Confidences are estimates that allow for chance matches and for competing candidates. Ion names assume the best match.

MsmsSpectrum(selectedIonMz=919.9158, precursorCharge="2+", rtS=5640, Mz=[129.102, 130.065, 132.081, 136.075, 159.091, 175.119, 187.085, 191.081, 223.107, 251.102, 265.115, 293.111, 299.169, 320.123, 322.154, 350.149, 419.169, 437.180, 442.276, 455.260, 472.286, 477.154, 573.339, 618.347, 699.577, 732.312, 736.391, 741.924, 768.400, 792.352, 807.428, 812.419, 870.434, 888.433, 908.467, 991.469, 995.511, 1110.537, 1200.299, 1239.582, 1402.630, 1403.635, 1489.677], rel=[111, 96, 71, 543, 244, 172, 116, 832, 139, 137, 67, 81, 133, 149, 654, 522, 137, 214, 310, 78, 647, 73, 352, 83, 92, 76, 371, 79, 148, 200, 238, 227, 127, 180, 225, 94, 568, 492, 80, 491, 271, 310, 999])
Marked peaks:
  175.119 y1
  472.286 y4
  573.339 y5
  736.391 y6
  807.428 y7
  908.467 y8
  995.511 y9
  1110.537 y10
  1239.582 y11
  1402.630 y12
  1489.677 y13
  350.149 b2
  437.180 b3
  455.260 y4-17
  419.169 b3-18
  322.154 a2
  223.107 SY-28 internal
  251.102 SY internal
  265.115 YT internal
  293.111 YE internal
  136.075 Imm-Y
  159.091 Imm-W
  1403.635 y12 isotope
Top hit: YWSYEDSTAYTPSIR
Match probability: 99%
Monoisotopic mass: 1837.8159 Da
Explained intensity: 71%
Bond coverage: 11 of 14
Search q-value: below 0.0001
Protein match: YhbB (BATR1942_02055, A0ABM5LU77)
Location: 293-307
Organism: Bacillus atrophaeus
Residues the ladder does not order: Y1-W2, P12-I14

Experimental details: In terms of species, the sample is from Bacillus atrophaeus ATCC 9372. Recorded for this sample: strain: ATCC 9372; material: spores; extract: SDS-PAGE single band, trypsin digest. Digestion was done with trypsin. What were the spectra measured on? Q Exactive HF.